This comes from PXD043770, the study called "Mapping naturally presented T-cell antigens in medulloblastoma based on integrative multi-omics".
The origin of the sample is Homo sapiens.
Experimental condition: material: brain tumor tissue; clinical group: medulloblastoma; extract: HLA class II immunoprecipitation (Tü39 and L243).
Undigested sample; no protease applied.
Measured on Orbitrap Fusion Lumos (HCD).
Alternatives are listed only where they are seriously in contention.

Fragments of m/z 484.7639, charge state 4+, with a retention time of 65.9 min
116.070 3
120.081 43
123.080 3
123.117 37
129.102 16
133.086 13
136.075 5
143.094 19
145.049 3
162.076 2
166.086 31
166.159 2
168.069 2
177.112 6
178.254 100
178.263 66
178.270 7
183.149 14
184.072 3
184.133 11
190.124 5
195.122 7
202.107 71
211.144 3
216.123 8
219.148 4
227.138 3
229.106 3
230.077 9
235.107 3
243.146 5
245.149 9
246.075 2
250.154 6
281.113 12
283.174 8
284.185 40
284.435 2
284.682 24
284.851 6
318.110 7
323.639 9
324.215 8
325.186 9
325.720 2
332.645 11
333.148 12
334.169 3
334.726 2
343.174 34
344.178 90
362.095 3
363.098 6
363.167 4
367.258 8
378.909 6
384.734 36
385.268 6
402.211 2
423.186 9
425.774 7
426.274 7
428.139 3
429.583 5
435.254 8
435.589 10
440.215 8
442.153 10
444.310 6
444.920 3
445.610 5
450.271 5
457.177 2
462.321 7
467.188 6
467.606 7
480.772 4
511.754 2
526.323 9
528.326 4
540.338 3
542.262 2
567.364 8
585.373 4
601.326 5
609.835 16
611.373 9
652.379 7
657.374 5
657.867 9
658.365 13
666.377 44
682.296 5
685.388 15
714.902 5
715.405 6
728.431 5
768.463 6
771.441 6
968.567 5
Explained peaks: imm. F 120.081, y1 166.086, b2 243.146, y2 281.113, b10-NH3++ 601.326, b10++ 609.835, b11-H2O++ 657.374, b11-NH3++ 657.867, b5 658.365, b11++ 666.377, b12++ 714.902, b12++ isotope 715.405, b13++ 771.441
Assignment: KNKTWKFVEGLPINDF
Certainty: high
Modified residues: none | Chemical formula: C92H138N22O24 | Monoisotopic mass: 1935.0254 Da | Mass error: +0.5 ppm | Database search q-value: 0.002 | From protein: Malate dehydrogenase, cytoplasmic (MDH1, P40925) | Position in protein: 293-308 | Neutral mass: 1935.026 Da